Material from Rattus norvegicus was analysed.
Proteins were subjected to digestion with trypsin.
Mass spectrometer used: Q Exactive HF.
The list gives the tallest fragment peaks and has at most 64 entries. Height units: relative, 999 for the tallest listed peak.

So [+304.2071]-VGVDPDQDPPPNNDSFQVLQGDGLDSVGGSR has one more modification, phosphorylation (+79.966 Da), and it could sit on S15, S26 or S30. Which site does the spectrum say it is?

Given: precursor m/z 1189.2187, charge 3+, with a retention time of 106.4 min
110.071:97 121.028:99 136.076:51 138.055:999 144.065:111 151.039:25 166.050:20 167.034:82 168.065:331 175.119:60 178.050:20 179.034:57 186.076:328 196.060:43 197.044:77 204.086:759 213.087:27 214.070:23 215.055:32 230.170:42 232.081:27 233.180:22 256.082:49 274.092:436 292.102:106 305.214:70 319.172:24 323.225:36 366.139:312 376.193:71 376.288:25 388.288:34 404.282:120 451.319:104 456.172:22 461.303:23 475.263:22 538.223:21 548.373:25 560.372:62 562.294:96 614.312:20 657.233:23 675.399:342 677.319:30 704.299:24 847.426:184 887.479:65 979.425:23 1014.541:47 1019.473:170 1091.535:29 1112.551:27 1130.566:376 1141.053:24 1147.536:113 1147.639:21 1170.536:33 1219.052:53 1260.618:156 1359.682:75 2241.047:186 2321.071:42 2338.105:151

y9 at 847.426, y11 at 1019.473 and y13 at 1260.618 will fit S15 but will not fit S26. The site that agrees with y9 at 847.426, y11 at 1019.473 and y13 at 1260.618 is S15 and not S30. The modification lies on S15, hence [+304.2071]-VGVDPDQDPPPNNDS[+79.9663]FQVLQGDGLDSVGGSR.

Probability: 0.99
Ions assigned:
175.12	y1
319.17	y3
376.19	y4
475.26	y5
562.29	y6
677.32	y7
847.43	y9
1019.47	y11
1147.54	y12
1260.62	y13
1359.68	y14
404.28	b1
461.30	b2
560.37	b3
675.40	b4
887.48	b6
1130.57	b8
2241.05	y22-H3PO4
2338.11	y23-H3PO4
1112.55	b8-H2O
376.29	a1
456.17	internal-DPDQ
538.22	internal-PPNND
305.21	whole tag